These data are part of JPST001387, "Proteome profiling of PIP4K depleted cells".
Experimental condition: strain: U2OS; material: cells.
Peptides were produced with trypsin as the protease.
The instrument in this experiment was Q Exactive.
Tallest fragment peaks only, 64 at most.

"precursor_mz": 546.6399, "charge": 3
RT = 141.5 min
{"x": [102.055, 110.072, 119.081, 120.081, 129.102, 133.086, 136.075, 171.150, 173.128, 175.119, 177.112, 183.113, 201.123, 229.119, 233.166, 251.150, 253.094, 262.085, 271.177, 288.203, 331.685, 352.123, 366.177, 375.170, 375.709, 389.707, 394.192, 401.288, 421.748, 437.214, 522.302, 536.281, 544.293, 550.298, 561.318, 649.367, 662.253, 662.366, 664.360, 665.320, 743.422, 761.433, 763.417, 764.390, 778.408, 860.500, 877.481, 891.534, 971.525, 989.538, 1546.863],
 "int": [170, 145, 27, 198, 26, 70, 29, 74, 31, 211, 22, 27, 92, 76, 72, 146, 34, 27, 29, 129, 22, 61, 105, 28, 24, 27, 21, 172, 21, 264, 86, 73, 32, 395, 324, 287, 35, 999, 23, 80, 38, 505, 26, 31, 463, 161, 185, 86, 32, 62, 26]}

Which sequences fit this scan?
LHDAIVEVVTC(cam)LLR
Chance of being right: 99%

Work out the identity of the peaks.
y1 175.119 | y2 288.203 | y3 401.288 | y4 561.318 | y5 662.366 | y5²⁺ 331.685 | y6 761.433 | y7 860.500 | y8 989.538 | b2 251.150 | b3 366.177 | b4 437.214 | b5 550.298 | b6 649.367 | b7 778.408 | b7²⁺ 389.707 | b8 877.481 | y2-NH3 271.177 | y4-NH3 544.293 | y6-H2O 743.422 | y7-H2O²⁺ 421.748 | y8-H2O 971.525 | a5 522.302 | int VT-CO 173.128 | int VT-H2O 183.113 | int VT 201.123 | int VE 229.119 | int HD 253.094 | int TC(cam) 262.085 | int TC(cam)L 375.170 | E immonium 102.055 | H immonium 110.072

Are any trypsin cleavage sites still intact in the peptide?
No site was missed.